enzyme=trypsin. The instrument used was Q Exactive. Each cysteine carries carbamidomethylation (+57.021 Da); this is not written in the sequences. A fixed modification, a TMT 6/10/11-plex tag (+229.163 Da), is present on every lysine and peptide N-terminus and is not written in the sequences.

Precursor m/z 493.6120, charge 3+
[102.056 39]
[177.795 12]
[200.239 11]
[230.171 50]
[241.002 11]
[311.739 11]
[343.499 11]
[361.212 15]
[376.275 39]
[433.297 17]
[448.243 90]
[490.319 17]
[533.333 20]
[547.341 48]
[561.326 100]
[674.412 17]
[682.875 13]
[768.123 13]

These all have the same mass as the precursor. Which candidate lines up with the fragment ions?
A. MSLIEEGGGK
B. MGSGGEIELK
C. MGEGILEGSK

A
Matched b and y fragment ions: 8 for A, 2 for B and 2 for C.

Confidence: confident
Interpreted peaks: imm. E at 102.056, cleaved tag at 230.171, b1 at 361.212, y1 at 376.275, y2 at 433.297, b2 at 448.243, y3 at 490.319, a3 at 533.333, y4 at 547.341, b3 at 561.326, b4 at 674.412